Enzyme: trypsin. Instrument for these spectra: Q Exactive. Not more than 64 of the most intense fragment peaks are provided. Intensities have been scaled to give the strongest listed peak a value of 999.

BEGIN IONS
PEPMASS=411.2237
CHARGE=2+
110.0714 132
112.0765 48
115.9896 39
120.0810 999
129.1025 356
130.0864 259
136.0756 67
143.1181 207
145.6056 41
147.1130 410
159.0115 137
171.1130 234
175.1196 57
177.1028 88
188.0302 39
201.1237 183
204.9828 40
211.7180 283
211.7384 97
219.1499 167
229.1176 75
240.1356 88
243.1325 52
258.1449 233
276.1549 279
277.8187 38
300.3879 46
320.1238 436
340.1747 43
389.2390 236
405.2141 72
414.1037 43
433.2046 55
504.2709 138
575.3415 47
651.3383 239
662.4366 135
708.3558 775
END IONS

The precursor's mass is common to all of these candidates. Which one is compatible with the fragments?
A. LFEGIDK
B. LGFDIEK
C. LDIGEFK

B: LGFDIEK. b and y ions matched to peaks: 2 for A, 8 for B and 3 for C.

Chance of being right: 99%
Interpreted peaks: {"immonium F": 120.0810, "y1-H2O": 129.1025, "y1-NH3": 130.0864, "a2": 143.1181, "y1": 147.1130, "b2": 171.1130, "int. DI-CO": 201.1237, "int. DI": 229.1176, "int. IE": 243.1325, "y2-H2O": 258.1449, "y2": 276.1549, "int. GFD": 320.1238, "y3": 389.2390, "a4": 405.2141, "b4": 433.2046, "y4": 504.2709, "y5": 651.3383, "y6": 708.3558}